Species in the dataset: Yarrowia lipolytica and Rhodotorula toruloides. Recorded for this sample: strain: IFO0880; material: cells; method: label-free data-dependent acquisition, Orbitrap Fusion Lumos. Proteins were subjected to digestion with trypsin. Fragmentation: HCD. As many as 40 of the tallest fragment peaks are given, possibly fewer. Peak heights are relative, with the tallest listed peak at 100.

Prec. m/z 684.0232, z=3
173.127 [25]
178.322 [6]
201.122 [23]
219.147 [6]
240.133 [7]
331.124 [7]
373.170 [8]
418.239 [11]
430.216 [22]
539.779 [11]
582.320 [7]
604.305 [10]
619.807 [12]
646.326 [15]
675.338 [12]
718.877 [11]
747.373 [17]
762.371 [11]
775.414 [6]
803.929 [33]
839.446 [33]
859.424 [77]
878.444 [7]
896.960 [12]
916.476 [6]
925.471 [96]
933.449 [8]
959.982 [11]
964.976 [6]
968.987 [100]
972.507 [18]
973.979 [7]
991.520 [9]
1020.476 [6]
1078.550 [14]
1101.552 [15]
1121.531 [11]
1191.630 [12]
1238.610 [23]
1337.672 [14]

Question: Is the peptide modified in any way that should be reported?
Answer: No, none to report.

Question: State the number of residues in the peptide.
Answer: 21 amino acid residues.

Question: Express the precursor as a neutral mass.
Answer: Result 2049.048 Da; calc: (m/z − 1.00728) × 3.

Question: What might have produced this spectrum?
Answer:
1) LSGDAGLVVHELPSAADVSGR [99%]

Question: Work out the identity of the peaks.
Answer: {"968.987": "y20^2+", "925.471": "y19^2+", "859.424": "y9", "803.929": "y16^2+", "839.446": "y17^2+", "173.127": "a2", "201.122": "b2", "1238.610": "y12", "430.216": "y9^2+", "972.507": "y10", "1101.552": "y11", "1337.672": "y13", "1078.550": "b11", "675.338": "y7", "1191.630": "b12", "619.807": "y12^2+", "896.960": "y18^2+", "418.239": "y4", "959.982": "y20-H2O^2+", "762.371": "y8", "539.779": "b11^2+", "718.877": "y14^2+", "604.305": "y6", "373.170": "b4", "331.124": "SGDA internal", "240.133": "b3-H2O", "775.414": "y15^2+"}
Likely interfering peptide: VFTSWTGGGAAASR (2+), giving y8 646.326, y9 747.373, y10 933.449, y11 1020.476, y12 1121.531